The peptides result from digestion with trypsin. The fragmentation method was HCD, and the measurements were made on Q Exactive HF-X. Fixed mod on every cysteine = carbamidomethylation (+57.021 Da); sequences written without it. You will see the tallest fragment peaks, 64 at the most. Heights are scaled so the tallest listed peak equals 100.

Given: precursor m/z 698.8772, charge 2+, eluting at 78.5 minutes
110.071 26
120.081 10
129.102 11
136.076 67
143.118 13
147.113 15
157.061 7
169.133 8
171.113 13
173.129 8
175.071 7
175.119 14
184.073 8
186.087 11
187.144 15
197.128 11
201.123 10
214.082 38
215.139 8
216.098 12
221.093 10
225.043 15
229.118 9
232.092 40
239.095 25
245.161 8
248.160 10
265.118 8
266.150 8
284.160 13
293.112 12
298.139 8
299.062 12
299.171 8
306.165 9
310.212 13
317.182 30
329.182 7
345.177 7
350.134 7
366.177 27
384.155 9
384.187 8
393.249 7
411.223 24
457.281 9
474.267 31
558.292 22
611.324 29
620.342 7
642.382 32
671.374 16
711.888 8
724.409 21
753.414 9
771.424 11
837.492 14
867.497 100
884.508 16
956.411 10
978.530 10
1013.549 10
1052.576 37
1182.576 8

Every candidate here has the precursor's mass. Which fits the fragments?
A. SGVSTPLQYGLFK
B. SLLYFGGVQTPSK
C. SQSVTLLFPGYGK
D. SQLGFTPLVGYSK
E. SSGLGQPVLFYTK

Choose E, SSGLGQPVLFYTK.

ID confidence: high
Peak identities:
147.113  y1
248.160  y2
411.223  y3
558.292  y4
671.374  y5
867.497  y7
1052.576  y9
175.071  b2
232.092  b3
345.177  b4
129.102  y1-H2O
753.414  y6-NH3
978.530  y8-NH3
157.061  b2-H2O
214.082  b3-H2O
384.187  b5-H2O
317.182  a4
143.118  internal GL-CO
169.133  internal PV-CO
171.113  internal GL
186.087  internal GQ
197.128  internal PV
265.118  internal YT
299.171  internal LGQ
310.212  internal PVL
457.281  internal PVLF
620.342  internal PVLFY
120.081  imm(F)
136.076  imm(Y)